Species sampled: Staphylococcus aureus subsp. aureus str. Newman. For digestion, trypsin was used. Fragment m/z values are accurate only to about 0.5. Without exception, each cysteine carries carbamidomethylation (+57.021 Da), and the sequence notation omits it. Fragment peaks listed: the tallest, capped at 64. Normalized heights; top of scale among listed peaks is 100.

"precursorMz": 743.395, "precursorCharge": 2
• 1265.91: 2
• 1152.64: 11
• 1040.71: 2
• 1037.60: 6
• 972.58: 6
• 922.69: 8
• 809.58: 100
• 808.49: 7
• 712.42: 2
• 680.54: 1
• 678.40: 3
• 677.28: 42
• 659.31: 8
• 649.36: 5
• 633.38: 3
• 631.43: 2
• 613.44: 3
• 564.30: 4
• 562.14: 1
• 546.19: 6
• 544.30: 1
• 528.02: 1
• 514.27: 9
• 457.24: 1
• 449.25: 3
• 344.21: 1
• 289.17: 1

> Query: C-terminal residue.
The residue is arginine (R).

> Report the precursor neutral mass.
It is 1484.775 Da, since (m/z − 1.00728) × 2 gives that value.

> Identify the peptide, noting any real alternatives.
GYLDDIPVVDITR[Label:13C(6)15N(4)] (99%)

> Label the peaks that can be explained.
809.58 y7
677.28 b6
1152.64 y10
514.27 y4
659.31 b6-H2O
922.69 y8
972.58 b9
546.19 b5-H2O
1037.60 y9
649.36 a6
564.30 b5
449.25 b4
613.44 y5
633.38 y11++
678.40 b6 iso1
1265.91 y11

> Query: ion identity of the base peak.
Ion y7 is the peak at m/z 809.58: the last 7 residues (PVVDITR), charge 1+.

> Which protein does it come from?
ATP synthase subunit alpha (atpA, A6QIU9), residues 443 to 455.